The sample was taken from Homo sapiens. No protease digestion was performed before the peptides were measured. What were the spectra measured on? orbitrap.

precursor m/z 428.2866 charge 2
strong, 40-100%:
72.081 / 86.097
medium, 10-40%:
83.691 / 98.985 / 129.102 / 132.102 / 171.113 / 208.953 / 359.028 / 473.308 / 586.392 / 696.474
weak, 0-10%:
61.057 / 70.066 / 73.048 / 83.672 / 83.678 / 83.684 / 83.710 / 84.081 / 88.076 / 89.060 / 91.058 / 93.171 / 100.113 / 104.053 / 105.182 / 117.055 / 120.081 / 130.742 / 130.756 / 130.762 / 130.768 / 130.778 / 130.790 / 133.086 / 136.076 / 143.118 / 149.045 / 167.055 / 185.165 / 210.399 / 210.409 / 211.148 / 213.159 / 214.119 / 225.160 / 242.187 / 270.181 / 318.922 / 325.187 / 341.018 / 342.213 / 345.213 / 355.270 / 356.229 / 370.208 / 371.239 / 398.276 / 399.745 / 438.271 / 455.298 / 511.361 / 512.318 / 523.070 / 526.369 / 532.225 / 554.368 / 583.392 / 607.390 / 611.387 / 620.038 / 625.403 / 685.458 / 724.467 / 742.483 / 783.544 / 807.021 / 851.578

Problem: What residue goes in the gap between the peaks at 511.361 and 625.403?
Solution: The step is 114.042; asparagine (N) has residue mass 114.043 and matches it.

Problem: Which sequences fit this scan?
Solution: LGVLKNVL, almost certain, 99%

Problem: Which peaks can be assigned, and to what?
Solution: 132.102 -> y1, 345.213 -> y3, 473.308 -> y4, 586.392 -> y5, 685.458 -> y6, 742.483 -> y7, 171.113 -> b2, 270.181 -> b3, 511.361 -> b5, 625.403 -> b6, 724.467 -> b7, 213.159 -> y2-H2O, 455.298 -> y4-H2O, 607.390 -> b6-H2O, 143.118 -> a2, 242.187 -> a3, 696.474 -> a7, 214.119 -> int NV, 342.213 -> int KNV, 356.229 -> int LKN, 398.276 -> int GVLK, 72.081 -> immonium V, 84.081 -> immonium K-NH3, 86.097 -> immonium L/I

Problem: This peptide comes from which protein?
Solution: Protein unc-93 homolog B1 (UNC93B1, Q9H1C4), residues 58 to 65.

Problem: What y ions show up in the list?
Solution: y1, y3, y4, y5, y6 and y7.